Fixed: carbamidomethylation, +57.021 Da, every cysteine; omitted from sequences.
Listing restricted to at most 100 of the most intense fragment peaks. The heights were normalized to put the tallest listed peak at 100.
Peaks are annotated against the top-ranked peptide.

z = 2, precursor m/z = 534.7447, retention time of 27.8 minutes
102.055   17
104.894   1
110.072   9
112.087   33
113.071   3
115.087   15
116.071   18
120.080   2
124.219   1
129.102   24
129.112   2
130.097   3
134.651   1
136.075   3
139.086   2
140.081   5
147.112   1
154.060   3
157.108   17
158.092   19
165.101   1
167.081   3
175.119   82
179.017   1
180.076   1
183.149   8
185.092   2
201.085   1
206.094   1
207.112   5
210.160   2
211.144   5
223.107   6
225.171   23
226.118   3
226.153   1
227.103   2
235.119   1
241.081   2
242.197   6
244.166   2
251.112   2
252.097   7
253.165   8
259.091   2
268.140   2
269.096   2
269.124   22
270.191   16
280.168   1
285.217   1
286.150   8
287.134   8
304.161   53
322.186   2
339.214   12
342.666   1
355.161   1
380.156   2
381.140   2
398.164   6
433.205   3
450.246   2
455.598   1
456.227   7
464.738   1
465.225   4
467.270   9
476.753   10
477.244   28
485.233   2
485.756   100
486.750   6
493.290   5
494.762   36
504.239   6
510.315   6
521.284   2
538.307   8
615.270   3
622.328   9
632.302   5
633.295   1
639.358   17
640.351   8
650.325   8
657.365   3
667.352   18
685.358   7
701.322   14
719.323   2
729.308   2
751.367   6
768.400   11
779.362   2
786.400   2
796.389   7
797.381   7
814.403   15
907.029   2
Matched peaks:
175.119  y1 +R
304.161  y2 +E
433.205  y3 +E
504.239  y4 +A
632.302  y5 +Q
270.191  b2 +RL
157.108  y1-H2O
158.092  y1-NH3
286.150  y2-H2O
287.134  y2-NH3
615.270  y5-NH3
701.322  y6-H3PO4
814.403  y7-H3PO4
253.165  b2-NH3
339.214  b3-H3PO4
467.270  b4-H3PO4
538.307  b5-H3PO4
667.352  b6-H3PO4
796.389  b7-H3PO4
129.112  a1
242.197  a2
485.756  precursor-H3PO4++
201.085  internal-AE
241.081  internal-EE-H2O
259.091  internal-EE
102.055  imm. E
112.087  imm. R-NH3
Proposed peptide: RLS[+79.9663]QAEER - very high
Modifications: phosphorylation on S3; Mass error: -1.2 ppm; Explained intensity: 54%; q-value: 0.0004; Protein match: Sodium channel and clathrin linker 1 (SCLT1, Q96NL6); Organism: Homo sapiens; Measured neutral mass: 1067.475 Da

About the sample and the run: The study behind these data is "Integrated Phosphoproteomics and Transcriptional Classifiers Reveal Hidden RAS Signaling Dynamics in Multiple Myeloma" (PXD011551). The specimen is from Homo sapiens. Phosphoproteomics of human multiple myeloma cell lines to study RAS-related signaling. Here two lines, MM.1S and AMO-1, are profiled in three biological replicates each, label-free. Conditions of this sample: health: multiple myeloma; strain: MM.1S; extract: phosphopeptide enrichment (Fe3+-IMAC). Protein cleavage by trypsin. Recorded with HCD fragmentation (instrument: Q Exactive Plus).